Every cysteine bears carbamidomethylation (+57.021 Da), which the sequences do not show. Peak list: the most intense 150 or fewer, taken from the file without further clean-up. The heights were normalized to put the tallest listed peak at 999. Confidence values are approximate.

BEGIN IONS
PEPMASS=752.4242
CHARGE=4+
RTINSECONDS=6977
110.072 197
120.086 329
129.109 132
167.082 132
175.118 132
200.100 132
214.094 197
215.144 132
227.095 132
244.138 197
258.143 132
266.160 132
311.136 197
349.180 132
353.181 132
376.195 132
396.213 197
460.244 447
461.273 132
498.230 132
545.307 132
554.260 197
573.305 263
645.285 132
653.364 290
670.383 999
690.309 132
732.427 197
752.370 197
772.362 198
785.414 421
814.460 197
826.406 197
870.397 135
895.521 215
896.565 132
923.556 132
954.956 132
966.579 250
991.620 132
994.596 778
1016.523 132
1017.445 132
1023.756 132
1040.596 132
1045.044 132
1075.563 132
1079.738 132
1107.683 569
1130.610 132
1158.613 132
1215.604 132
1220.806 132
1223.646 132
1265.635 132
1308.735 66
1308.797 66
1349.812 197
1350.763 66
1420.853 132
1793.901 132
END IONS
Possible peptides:
#1 GILRPGTSLVLLEAQAATGFIIDPIANQK [90%]
Modified residues: none | Molecular formula: C136H228N36O40 | Precursor error: -7.9 ppm | Precursor neutral mass: 3005.668 Da
Explained peaks: 258.143 -> y2-NH3, 460.244 -> y4, 653.364 -> y6-NH3, 670.383 -> y6, 785.414 -> y7, 895.521 -> b9, 994.596 -> b10, 1107.683 -> b11, 1349.812 -> b13, 1420.853 -> b14

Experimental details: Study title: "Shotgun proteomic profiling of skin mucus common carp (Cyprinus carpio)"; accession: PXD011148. The sample under study is from Cyprinus carpio. Conditions of this sample: material: skin mucus; treatment: Ichthyophthirius multifiliis exposure by cohabitation; time: 9 days post-exposure; group: exposed 9 days. Protein digestion was performed with trypsin. Spectra were acquired on TripleTOF 5600.